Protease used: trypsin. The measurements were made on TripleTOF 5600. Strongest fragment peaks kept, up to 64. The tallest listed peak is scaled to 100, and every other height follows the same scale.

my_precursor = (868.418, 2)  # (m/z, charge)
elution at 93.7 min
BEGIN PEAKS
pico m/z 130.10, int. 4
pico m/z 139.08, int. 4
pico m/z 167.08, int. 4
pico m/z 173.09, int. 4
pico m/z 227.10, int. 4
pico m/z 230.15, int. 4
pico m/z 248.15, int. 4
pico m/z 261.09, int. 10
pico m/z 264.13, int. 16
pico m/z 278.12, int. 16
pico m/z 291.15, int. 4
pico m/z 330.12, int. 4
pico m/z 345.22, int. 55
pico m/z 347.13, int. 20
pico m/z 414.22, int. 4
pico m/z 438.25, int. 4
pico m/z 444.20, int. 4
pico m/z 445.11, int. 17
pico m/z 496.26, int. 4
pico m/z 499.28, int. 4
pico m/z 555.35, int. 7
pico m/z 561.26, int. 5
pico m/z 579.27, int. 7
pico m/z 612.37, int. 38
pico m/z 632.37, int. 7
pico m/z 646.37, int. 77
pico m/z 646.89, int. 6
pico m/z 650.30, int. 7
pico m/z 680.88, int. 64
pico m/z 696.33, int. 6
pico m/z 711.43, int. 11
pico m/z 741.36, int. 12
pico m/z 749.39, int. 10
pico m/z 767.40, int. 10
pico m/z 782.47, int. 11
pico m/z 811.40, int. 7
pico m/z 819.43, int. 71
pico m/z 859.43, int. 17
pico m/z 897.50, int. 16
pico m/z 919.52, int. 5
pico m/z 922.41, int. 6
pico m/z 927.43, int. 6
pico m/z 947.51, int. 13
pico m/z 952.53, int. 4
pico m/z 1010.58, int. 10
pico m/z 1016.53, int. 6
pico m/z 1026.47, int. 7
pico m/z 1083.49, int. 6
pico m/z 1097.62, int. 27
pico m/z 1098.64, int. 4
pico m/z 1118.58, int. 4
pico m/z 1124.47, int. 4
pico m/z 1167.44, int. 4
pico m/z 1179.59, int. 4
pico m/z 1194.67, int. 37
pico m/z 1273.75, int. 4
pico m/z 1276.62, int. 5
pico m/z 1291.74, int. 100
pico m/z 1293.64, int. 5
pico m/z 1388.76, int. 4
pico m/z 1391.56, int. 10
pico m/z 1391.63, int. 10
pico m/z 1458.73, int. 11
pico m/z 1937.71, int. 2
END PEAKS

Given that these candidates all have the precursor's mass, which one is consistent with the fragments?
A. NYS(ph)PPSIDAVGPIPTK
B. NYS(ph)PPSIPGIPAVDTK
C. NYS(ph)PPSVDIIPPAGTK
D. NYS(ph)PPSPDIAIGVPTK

Select A (NYS(ph)PPSIDAVGPIPTK). Matching the b and y ions to the spectrum gives 17 for A, 10 for B, 9 for C and 11 for D.

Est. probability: 0.99
Peaks accounted for:
| m/z | ion |
|---|---|
| 230.15 | y2-18 |
| 261.09 | b2-17 |
| 278.12 | b2 |
| 345.22 | y3 |
| 347.13 | b3-98 |
| 445.11 | b3 |
| 555.35 | y5 |
| 612.37 | y6 |
| 646.37 | y13(2+) |
| 680.88 | y14-98(2+) |
| 711.43 | y7 |
| 741.36 | b7-98 |
| 782.47 | y8 |
| 811.40 | y15(2+) |
| 819.43 | parent-98(2+) |
| 859.43 | parent-18(2+) |
| 897.50 | y9 |
| 927.43 | b9-98 |
| 1010.58 | y10 |
| 1097.62 | y11 |
| 1124.47 | b10 |
| 1194.67 | y12 |
| 1291.74 | y13 |
| 1293.64 | b13-98 |
| 1391.63 | b13 |
| 1458.73 | y14 |